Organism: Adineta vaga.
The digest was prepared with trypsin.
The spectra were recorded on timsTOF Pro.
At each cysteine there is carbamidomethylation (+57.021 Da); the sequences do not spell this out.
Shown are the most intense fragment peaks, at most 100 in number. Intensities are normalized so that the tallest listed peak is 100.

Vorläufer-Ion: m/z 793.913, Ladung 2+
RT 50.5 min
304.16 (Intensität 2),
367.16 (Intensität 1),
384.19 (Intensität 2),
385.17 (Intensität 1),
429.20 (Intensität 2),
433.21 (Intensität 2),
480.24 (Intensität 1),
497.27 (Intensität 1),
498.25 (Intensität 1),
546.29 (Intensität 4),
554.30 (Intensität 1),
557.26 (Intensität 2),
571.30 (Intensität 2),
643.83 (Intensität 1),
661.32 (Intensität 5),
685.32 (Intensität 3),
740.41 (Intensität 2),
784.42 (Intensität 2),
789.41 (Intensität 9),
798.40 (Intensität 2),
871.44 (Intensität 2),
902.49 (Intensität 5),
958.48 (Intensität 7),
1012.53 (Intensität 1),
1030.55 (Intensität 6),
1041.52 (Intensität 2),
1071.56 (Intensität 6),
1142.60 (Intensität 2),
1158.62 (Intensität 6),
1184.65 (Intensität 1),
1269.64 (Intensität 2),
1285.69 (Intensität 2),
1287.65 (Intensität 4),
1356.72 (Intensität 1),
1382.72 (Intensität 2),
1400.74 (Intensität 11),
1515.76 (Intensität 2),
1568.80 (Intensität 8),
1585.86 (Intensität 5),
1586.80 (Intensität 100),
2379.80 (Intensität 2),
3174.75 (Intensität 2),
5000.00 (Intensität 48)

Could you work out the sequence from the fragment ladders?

The precursor's neutral mass is 1585.811 Da, given m/z 793.913 and charge 2+.

y series, C-terminal end first, starting from the mass of water plus a proton (19.018):
y2 304.16: +285.14 = tentatively E + R, or V + W, order unknown
y3 433.21: +129.05 = E
y4 546.29: +113.08 = L/I
y5 661.32: +115.03 = D
y6 789.41: +128.09 = K
y7 902.49: +113.08 = L/I
y8 1030.55: +128.06 = Q
y9 1158.62: +128.07 = Q
y10 1287.65: +129.03 = E
y11 1400.74: +113.09 = L/I
y12 1515.76: +115.02 = D
Whole peptide (MH+) minus the last y ion: 71.06 = A

For the b series, read from the N-terminus and start from a proton (1.007):
b? 429.20: +428.19 = a gap (residues unknown)
b? 557.26: +128.06 = Q
b? 685.32: +128.06 = Q
b? 798.40: +113.08 = L/I
b? 1041.52: +243.12 = tentatively D + K, or G + W, or R + S, order unknown

So far the sequence reads ADLEQQLKDLE[gap 285.14], with masses in place of the unread parts. L is written for L/I.

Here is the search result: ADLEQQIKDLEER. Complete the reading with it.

285.14 Da is ER, whose residues add up to 285.144.
Its calculated mass is 1585.795 Da, and the precursor gives 1585.811.

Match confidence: probable, 90%
Marked peaks:
304.16 → y(2)
433.21 → y(3)
546.29 → y(4)
661.32 → y(5)
789.41 → y(6)
902.49 → y(7)
1030.55 → y(8)
1158.62 → y(9)
1287.65 → y(10)
1400.74 → y(11)
1515.76 → y(12)
429.20 → b(4)
557.26 → b(5)
685.32 → b(6)
798.40 → b(7)
1041.52 → b(9)
1012.53 → y(8)-H2O
571.30 → y(9)-NH3++
1269.64 → y(10)-H2O
1382.72 → y(11)-H2O
1586.80 → p
Likely also present: QTATIISMSVEHLR, charge 2, m/z 793.42; its peaks: y(4) 554.30, y(6) 740.41, y(7) 871.44, y(8) 958.48, y(9) 1071.56, y(10) 1184.65, y(11) 1285.69